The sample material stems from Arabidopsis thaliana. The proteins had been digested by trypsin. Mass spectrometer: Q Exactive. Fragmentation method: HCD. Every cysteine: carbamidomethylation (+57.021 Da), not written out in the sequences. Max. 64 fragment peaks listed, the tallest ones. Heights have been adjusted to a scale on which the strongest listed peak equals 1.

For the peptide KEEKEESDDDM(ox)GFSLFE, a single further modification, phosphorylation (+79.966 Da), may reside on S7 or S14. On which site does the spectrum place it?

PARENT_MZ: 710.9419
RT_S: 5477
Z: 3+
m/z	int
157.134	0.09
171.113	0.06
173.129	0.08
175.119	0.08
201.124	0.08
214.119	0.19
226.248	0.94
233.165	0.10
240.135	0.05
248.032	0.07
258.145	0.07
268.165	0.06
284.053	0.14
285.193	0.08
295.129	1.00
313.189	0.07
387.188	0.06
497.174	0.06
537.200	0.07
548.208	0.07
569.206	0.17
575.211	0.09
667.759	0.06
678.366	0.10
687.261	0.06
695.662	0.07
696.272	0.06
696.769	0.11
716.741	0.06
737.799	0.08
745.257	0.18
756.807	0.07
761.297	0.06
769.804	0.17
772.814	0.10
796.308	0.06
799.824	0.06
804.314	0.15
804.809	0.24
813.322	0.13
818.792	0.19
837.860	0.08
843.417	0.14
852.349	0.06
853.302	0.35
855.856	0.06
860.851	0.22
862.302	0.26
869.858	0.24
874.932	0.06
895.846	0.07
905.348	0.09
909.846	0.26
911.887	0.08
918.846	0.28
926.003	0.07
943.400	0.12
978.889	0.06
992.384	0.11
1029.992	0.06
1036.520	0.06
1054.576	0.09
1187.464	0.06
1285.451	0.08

Placement on S7 fits b12^2 at 745.257, b13^2 at 818.792 and b10 at 1285.451; placement on S14 does not. Assigned site S7: KEEKEES(ph)DDDM(ox)GFSLFE.

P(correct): 99%
Interpreted peaks: 295.129 [y2] | 258.145 [b2] | 387.188 [b3] | 1285.451 [b10] | 716.741 [b11^2] | 745.257 [b12^2] | 818.792 [b13^2] | 862.302 [b14^2] | 918.846 [b15^2] | 992.384 [b16^2] | 240.135 [b2-H2O] | 1187.464 [b10-H3PO4] | 667.759 [b11-H3PO4^2] | 696.272 [b12-H3PO4^2] | 769.804 [b13-H3PO4^2] | 813.322 [b14-H3PO4^2] | 853.302 [b14-H2O^2] | 869.858 [b15-H3PO4^2] | 909.846 [b15-H2O^2] | 173.129 [int SL-CO] | 201.124 [int SL]